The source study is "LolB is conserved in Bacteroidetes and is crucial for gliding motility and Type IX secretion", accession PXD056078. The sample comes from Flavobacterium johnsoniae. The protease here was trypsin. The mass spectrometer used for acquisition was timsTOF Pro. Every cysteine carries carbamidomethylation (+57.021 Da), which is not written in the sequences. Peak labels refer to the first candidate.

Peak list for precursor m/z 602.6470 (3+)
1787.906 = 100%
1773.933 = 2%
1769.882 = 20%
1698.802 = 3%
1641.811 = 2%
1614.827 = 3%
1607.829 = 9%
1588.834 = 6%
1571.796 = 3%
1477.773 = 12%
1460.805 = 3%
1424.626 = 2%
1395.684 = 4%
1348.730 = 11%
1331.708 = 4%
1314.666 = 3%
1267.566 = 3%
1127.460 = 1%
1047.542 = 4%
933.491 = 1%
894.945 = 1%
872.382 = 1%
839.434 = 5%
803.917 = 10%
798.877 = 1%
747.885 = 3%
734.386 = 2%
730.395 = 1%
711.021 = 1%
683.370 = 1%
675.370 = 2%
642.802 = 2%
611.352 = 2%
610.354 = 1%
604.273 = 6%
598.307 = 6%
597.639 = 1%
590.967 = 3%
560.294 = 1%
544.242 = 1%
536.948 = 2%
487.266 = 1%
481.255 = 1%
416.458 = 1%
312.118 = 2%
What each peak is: 610.354 is y9²⁺, 1348.730 is y10 +E, 1477.773 is y11 +E, 803.917 is y12²⁺ +E, 839.434 is y13²⁺ +A, 872.382 is b7, 1331.708 is y10-NH3, 730.395 is y11-H2O²⁺, 1588.834 is y12-H2O, 312.118 is b3-NH3, 1267.566 is b10-H2O, 1395.684 is b11-H2O, 747.885 is b12-H2O²⁺, 1641.811 is b13-H2O
Plausible peptides:
1. QAEEEREH[+15.9949]FLKVFK [35%]
Neutral mass: 1804.919 Da